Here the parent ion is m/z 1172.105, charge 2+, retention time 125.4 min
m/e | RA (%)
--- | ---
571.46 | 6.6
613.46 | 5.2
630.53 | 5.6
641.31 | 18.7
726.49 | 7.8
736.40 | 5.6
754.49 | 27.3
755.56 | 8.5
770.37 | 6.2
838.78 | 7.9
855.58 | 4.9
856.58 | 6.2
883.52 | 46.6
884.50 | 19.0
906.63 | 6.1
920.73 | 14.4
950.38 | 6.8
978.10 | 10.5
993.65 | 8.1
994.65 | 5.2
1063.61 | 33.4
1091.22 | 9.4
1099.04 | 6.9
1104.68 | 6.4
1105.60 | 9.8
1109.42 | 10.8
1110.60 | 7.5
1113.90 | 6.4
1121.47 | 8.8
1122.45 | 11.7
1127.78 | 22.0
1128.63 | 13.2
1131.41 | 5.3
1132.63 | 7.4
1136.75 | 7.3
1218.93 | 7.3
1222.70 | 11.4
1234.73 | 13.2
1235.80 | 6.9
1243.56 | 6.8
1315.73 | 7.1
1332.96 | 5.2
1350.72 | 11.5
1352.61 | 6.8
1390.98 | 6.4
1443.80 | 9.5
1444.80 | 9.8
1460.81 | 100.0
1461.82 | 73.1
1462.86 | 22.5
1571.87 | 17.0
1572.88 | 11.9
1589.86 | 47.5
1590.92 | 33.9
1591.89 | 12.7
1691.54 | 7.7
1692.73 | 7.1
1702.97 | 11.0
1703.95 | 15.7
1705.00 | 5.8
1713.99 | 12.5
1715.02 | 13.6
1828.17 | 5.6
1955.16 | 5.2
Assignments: y6 = 630.53, y8 +YI = 906.63, y9 +S = 993.65, y11 +IQ = 1234.73, y13 +PE = 1460.81, y14 +E = 1589.86, y15 +I = 1702.97, y16^2 +H = 920.73, y17 +D = 1955.16, y17^2 = 978.10, b6 = 641.31, b7 +I = 754.49, b8 +E = 883.52, b11 +PEI = 1222.70, b12 +Q = 1350.72, b15 +SYI = 1713.99, y10-NH3 = 1104.68, y13-NH3 = 1443.80, y14-H2O = 1571.87, b7-H2O = 736.40, a8 = 855.58, b7 isotope = 755.56, b8 isotope = 884.50, y9 isotope = 994.65, y11 isotope = 1235.80, y13-NH3 isotope = 1444.80, y13 isotope = 1461.82, y14 isotope = 1590.92, b15 isotope = 1715.02
Peptide matches: {"FAGIDHIEPEIQSYINANLAK": "99%"}
Modified residues: none | Chemical formula: C106H163N27O33 | Theoretical neutral mass: 2342.1907 Da | Explained intensity: 63% | Backbone bonds with an ion: 10 of 20 | Protein: Ferritin light chain (Fer2LCH, Q9VA83) | Location: 48-68 | Observed mass: 2342.195 Da | Residues whose order the peaks leave open: F1-I4, P9-E10, Y14-I15, N16-K21

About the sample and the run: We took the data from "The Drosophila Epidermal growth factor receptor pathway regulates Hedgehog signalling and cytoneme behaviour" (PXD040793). The sample is from Drosophila melanogaster. The peptides result from digestion with trypsin. Acquisition: CID on LTQ Orbitrap Velos. Fragment masses are of low resolution, good to about 0.5 m/z.